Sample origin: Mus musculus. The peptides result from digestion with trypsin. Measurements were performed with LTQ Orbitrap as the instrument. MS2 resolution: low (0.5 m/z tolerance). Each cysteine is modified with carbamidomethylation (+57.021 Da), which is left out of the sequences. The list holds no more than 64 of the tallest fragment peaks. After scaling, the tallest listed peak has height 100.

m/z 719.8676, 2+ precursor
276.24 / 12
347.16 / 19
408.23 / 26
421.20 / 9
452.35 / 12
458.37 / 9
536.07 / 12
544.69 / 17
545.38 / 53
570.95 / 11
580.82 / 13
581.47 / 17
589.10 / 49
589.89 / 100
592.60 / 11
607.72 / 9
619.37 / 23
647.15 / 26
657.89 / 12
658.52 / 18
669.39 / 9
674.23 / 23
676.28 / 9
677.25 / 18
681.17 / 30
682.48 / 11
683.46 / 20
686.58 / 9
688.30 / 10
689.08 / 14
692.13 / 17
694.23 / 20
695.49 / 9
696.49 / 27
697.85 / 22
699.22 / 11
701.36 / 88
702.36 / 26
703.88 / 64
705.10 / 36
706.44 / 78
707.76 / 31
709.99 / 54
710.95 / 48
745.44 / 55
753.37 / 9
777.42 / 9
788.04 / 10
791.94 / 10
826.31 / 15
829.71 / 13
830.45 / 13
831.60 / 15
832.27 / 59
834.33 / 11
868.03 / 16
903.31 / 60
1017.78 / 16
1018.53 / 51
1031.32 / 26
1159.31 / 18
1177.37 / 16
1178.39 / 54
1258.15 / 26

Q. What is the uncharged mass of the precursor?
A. In daltons, 1437.721, from (m/z − 1.00728) × 2.

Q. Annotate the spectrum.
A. y3+ +QVR[+6.0201] = 408.23, y4+ +H = 545.38, y5+ +L = 658.52, y6+ +S = 745.44, y7+ +S = 832.27, y8+ +A = 903.31, y8++ = 452.35, y9+ +D = 1018.53, y10+ +C = 1178.39, y10++ = 589.89, b3+ +FIC = 421.20, b4+ +D = 536.07, b6+ +AS = 694.23, b9+ +SLH = 1031.32, b10+ +Q = 1159.31, b5-H2O+ = 589.10, b6-H2O+ = 676.28

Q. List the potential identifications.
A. FICDASSLHQVR[+6.0201]
Certainty: 0.99

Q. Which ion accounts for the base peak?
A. m/z 589.89 corresponds to y10++, i.e. the last 10 residues (CDASSLHQVR), charge 2+.

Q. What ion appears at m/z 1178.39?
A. What appears at m/z 1178.39 is y10+, namely the last 10 residues (CDASSLHQVR), charge 1+.

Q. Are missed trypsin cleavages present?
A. Missed sites: 0.